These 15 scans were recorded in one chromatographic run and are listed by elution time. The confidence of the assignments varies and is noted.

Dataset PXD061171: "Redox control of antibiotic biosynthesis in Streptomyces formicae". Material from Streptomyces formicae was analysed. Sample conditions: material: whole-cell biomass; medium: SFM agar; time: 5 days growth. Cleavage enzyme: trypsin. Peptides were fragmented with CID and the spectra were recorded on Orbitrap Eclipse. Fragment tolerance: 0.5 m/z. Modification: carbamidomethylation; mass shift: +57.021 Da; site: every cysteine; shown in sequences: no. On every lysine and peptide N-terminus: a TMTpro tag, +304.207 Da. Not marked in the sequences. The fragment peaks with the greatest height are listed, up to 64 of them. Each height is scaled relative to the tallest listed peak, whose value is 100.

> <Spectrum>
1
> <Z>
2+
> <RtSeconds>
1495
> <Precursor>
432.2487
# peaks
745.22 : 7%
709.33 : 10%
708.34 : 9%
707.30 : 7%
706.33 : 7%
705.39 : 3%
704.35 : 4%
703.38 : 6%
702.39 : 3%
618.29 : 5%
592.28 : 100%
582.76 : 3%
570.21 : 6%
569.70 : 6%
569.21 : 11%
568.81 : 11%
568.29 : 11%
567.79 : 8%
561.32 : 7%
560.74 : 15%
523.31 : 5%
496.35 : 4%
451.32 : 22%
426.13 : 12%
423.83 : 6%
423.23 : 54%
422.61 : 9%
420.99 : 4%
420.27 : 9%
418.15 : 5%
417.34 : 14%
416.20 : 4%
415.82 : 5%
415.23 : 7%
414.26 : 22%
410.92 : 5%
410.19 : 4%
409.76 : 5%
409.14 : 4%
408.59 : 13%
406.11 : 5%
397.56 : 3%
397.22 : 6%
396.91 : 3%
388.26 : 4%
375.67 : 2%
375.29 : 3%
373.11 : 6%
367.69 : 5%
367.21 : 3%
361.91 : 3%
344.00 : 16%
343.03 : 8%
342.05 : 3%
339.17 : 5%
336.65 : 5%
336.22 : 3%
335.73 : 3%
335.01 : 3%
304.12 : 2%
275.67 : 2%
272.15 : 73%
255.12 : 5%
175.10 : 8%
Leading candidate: no peptide assigned

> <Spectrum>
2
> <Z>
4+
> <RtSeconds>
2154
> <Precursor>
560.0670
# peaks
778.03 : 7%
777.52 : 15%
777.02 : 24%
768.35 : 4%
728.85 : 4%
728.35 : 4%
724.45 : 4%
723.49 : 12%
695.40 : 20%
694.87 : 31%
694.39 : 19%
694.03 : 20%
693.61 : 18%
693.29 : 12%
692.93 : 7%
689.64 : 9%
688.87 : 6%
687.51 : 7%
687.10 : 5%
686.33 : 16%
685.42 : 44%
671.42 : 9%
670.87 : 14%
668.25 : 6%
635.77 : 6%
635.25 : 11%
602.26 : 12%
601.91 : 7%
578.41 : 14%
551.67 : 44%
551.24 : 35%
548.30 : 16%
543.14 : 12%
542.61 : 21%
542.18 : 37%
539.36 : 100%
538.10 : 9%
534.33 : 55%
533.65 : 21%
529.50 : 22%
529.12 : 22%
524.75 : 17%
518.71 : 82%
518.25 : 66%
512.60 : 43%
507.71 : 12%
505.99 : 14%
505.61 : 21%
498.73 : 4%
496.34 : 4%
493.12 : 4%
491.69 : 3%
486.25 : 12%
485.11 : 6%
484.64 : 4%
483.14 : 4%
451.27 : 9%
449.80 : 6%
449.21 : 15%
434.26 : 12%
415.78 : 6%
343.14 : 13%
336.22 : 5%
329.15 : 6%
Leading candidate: ENHPDANKGNTK
Certainty: 98%
Calculated mass: 2236.2382 Da
Species: Streptomyces formicae
Peaks accounted for:
  343.14 b(3)^2
  434.26 b(1)
  449.21 b(5)^2
  451.27 y(1)
  542.18 b(7)^2
  548.30 b(2)
  670.87 y(7)^2
  685.42 b(3)
  686.33 b(3) M+1
  723.49 y(4)
  724.45 y(4) M+1
  777.02 y(9)^2

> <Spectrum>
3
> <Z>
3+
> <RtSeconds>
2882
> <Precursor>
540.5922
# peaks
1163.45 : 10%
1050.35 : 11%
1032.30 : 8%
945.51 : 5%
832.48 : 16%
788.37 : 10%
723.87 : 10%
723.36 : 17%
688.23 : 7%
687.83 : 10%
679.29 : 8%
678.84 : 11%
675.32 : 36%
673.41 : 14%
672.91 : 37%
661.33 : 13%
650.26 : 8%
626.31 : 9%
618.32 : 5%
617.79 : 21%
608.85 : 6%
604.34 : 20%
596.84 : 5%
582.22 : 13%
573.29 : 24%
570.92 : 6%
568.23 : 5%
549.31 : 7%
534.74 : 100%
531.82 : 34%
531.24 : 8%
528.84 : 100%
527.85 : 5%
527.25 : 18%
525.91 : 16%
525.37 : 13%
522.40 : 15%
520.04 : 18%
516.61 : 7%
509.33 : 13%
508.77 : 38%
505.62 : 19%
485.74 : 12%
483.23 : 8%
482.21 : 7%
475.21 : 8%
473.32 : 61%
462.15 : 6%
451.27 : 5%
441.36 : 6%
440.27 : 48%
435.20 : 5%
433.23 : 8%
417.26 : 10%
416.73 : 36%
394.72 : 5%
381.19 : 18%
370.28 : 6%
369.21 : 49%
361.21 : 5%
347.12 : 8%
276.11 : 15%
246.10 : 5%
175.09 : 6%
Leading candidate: no confident match

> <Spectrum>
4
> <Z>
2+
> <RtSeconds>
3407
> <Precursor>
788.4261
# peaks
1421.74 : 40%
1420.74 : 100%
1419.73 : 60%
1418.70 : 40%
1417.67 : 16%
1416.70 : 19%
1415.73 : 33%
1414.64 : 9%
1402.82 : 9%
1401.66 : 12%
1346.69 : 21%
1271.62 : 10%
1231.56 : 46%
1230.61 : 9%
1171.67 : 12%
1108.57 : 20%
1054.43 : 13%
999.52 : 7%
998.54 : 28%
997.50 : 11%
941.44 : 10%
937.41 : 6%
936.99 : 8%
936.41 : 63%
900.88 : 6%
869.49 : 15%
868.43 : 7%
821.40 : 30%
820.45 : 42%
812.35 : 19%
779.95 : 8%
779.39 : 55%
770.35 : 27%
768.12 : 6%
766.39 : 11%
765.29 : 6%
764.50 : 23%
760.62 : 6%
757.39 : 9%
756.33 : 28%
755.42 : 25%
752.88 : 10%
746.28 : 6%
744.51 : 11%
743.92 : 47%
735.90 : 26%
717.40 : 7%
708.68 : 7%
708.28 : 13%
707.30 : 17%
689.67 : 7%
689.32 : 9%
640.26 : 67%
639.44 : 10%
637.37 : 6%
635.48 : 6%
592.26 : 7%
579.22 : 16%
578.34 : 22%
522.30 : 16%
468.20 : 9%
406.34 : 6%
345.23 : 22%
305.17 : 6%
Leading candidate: unknown

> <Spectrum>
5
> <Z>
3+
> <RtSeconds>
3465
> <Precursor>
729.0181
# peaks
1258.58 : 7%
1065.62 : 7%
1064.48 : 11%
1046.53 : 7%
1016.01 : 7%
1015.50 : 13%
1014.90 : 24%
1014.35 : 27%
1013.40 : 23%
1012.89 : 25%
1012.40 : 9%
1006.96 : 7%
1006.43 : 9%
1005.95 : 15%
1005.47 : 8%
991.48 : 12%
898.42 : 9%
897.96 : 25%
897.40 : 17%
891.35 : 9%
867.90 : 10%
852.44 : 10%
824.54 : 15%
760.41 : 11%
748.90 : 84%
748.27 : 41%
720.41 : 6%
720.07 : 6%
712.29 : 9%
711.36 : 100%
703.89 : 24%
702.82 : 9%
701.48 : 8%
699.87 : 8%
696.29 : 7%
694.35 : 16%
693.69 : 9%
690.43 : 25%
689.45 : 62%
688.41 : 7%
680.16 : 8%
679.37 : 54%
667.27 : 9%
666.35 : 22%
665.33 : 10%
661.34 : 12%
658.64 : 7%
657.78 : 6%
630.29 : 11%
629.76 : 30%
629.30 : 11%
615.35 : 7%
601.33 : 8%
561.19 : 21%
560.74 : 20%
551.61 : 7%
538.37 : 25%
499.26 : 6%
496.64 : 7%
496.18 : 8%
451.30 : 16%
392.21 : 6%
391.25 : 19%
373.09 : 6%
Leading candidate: VGLDYPDEAEREDSER selected as M+1
Certainty: 85%
Calculated mass: 2183.0303 Da
Peaks accounted for:
  373.09 y(3)-H2O
  391.25 y(3)
  392.21 y(3) M+1
  496.18 y(8)^2
  561.19 y(9)^2
  657.78 y(11)-H2O^2
  688.41 b(10)-H2O^2
  689.45 b(4)
  690.43 b(4) M+1
  748.27 y(12)^2
  852.44 b(5)
  891.35 y(15)^2
  897.40 b(13)^2
  991.48 y(8)
  1005.95 b(15)^2
  1046.53 b(7)-H2O
  1064.48 b(7)
  1065.62 b(7) M+1

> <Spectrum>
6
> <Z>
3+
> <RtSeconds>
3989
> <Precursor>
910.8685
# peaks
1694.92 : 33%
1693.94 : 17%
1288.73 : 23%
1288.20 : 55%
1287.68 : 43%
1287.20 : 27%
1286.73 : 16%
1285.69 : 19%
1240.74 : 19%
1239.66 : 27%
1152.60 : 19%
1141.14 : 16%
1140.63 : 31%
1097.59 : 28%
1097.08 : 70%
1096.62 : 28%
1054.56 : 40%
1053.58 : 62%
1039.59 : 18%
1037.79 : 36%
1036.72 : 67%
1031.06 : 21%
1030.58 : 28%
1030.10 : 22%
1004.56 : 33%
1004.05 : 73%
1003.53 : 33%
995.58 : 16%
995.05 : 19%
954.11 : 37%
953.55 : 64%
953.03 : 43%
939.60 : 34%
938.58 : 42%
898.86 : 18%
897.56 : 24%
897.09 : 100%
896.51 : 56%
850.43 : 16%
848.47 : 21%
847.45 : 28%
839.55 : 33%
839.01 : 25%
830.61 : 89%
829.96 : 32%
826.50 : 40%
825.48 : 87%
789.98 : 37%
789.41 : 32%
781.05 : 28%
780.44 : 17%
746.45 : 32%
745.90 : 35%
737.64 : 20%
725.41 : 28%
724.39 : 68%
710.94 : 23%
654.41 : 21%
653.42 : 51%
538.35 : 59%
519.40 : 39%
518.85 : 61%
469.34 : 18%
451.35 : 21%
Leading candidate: unassigned

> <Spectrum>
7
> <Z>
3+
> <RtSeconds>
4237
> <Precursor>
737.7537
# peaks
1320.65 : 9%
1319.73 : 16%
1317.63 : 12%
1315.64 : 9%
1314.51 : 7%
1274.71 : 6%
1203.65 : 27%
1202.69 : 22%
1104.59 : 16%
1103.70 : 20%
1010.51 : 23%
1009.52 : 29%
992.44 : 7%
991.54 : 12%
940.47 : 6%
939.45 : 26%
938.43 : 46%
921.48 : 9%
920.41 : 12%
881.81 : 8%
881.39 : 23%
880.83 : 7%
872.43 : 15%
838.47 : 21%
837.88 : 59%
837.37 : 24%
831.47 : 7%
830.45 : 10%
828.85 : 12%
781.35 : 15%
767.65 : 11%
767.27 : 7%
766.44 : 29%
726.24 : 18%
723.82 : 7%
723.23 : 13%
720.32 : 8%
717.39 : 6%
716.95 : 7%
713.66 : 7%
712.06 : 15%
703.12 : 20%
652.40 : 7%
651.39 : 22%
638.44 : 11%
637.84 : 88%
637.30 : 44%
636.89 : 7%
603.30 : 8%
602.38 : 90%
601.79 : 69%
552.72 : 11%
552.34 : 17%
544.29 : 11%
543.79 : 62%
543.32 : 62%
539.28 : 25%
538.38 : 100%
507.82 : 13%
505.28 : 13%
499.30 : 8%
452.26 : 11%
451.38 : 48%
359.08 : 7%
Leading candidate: unidentified

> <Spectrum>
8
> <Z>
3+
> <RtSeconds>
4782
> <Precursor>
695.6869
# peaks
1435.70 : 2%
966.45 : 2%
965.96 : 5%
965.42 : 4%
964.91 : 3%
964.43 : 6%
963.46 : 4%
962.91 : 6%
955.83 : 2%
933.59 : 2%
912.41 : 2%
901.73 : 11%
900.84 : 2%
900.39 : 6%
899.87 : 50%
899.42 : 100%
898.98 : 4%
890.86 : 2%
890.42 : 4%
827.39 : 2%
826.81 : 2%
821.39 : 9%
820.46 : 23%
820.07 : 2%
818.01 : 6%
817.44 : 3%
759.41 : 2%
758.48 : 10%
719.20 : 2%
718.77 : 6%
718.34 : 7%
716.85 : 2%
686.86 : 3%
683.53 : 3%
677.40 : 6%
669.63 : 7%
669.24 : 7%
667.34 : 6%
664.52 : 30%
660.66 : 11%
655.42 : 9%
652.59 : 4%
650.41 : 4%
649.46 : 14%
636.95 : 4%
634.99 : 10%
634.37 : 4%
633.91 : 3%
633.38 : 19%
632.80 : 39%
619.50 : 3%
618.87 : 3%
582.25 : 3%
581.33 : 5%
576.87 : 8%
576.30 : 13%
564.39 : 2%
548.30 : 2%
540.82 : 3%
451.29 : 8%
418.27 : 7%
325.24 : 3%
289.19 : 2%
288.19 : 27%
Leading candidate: no reliable match

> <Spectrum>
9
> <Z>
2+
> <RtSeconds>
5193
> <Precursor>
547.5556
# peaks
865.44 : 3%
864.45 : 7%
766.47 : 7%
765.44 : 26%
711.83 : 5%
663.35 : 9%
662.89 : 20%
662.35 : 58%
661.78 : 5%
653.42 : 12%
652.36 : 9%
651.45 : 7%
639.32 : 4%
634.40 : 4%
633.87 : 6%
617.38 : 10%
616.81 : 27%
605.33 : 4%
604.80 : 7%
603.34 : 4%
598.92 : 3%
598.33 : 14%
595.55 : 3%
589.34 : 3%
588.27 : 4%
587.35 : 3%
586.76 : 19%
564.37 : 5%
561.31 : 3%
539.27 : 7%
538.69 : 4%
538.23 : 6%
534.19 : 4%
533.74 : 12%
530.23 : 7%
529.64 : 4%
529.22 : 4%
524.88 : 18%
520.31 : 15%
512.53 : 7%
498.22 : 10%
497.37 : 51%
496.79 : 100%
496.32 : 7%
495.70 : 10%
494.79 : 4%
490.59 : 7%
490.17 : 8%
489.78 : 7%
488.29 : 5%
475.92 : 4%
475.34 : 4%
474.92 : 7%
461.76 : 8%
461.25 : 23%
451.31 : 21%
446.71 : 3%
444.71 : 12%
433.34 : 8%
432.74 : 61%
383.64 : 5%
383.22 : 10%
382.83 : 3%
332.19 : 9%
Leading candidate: no reliable match

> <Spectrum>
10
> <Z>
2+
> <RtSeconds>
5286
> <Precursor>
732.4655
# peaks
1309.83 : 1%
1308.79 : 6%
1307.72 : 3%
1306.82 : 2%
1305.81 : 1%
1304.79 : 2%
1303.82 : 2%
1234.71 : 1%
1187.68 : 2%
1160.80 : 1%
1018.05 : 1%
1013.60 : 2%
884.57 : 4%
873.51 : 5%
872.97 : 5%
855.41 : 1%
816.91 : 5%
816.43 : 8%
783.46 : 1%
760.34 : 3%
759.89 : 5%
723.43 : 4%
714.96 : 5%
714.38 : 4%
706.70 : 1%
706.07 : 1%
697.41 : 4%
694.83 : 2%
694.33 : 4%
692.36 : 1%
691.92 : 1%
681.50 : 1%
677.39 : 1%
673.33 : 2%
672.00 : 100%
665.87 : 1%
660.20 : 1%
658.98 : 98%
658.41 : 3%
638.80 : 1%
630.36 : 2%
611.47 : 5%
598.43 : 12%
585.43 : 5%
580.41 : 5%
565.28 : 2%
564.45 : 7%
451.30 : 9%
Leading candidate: unknown

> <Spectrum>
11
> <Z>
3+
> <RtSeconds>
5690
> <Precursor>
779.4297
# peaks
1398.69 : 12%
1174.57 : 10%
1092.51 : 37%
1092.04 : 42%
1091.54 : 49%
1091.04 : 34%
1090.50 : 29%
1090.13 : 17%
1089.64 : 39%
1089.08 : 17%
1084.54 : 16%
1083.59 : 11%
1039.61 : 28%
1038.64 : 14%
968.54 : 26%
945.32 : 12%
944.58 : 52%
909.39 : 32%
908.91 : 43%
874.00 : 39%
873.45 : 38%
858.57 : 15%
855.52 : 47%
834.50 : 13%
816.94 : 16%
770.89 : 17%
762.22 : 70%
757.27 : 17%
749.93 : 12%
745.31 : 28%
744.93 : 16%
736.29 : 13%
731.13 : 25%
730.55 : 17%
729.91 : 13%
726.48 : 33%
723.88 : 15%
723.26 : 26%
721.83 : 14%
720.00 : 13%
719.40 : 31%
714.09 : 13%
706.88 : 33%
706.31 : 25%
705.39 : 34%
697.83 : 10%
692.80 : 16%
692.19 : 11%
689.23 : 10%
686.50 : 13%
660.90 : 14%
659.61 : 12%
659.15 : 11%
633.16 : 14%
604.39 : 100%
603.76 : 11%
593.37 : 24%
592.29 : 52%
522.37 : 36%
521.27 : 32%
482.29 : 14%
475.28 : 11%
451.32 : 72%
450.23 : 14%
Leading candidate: no peptide assigned

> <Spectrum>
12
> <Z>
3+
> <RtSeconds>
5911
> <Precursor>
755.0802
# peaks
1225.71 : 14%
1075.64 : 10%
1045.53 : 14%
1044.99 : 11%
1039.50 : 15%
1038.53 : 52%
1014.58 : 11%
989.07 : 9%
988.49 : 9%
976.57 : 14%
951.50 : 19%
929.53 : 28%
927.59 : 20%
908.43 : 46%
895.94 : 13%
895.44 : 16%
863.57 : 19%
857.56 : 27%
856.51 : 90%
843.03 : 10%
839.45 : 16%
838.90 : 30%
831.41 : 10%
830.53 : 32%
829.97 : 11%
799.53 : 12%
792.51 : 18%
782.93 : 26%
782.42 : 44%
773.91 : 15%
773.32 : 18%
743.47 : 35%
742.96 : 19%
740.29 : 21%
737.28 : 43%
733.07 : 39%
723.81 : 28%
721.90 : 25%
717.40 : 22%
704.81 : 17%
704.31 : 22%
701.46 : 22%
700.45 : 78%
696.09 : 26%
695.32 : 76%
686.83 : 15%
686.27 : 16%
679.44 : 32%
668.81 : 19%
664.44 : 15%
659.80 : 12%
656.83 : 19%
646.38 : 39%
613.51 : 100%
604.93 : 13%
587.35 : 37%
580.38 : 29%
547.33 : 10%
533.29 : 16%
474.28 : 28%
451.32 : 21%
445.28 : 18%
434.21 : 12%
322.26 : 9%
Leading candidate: GIMMVGGSALLPGLDQMLR
Certainty: 30%
Could also be: LEAVTTEYRGHARDLAR selected as M+1 10%
Another sequence also explains some of the peaks.
Peaks accounted for under the best match:
  547.33 y(4)
  686.27 y(13)^2
  737.28 b(4)
  792.51 b(14)-H2O^2
  895.44 y(17)^2
  929.53 y(8)
  951.50 y(18)^2
  988.49 b(17)^2
  1044.99 b(18)^2

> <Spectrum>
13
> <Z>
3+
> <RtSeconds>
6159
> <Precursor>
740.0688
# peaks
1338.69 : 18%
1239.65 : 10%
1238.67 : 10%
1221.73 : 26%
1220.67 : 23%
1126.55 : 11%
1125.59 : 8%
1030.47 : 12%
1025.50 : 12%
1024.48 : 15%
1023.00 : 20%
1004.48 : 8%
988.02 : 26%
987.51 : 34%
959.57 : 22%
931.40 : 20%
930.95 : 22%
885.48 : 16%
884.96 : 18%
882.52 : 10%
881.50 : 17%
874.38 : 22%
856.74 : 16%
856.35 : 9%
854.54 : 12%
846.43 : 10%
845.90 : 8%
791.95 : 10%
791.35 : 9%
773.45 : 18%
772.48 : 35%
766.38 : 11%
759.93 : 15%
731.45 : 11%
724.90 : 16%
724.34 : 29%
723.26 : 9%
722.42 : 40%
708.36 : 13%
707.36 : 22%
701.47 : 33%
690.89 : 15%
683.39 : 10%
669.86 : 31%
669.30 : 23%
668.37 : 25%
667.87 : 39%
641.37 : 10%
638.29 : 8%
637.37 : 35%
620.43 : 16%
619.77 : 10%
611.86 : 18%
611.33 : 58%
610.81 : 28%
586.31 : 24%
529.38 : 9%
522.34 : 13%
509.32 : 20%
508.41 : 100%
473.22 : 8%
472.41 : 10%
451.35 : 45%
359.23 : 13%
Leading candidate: no peptide assigned

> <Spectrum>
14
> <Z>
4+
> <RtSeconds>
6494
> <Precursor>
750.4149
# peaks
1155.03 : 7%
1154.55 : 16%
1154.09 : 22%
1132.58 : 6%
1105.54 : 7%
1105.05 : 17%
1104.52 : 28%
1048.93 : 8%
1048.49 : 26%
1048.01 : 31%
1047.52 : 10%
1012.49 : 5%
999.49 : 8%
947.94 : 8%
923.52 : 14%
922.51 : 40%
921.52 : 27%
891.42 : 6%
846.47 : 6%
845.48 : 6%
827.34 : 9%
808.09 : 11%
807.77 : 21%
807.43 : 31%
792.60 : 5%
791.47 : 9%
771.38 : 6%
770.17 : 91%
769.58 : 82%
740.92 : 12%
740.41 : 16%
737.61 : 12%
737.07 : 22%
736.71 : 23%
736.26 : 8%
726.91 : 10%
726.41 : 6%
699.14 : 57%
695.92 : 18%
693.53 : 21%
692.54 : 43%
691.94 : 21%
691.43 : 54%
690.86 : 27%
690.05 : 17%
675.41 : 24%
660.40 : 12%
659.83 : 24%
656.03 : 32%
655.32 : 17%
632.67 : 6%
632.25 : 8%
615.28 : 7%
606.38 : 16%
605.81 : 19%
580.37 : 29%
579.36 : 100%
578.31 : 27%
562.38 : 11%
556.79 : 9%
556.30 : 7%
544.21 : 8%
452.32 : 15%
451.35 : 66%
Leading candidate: not identified

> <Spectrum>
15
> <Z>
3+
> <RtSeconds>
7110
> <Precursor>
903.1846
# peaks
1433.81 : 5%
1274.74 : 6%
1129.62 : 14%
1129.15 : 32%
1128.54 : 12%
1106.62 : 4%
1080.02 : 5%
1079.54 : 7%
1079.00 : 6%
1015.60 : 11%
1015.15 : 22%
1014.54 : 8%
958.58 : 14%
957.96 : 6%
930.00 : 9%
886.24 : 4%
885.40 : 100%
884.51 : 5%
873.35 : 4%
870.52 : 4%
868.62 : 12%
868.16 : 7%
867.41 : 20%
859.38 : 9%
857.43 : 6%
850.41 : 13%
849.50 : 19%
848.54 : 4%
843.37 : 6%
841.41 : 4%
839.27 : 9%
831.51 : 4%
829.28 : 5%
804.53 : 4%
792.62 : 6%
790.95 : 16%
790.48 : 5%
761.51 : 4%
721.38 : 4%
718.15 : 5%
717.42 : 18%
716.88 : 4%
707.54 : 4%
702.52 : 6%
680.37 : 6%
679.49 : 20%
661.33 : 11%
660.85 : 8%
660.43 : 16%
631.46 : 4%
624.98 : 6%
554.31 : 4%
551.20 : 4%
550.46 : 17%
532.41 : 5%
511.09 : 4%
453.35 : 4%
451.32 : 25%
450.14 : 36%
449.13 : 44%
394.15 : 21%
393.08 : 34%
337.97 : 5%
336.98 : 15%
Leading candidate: unidentified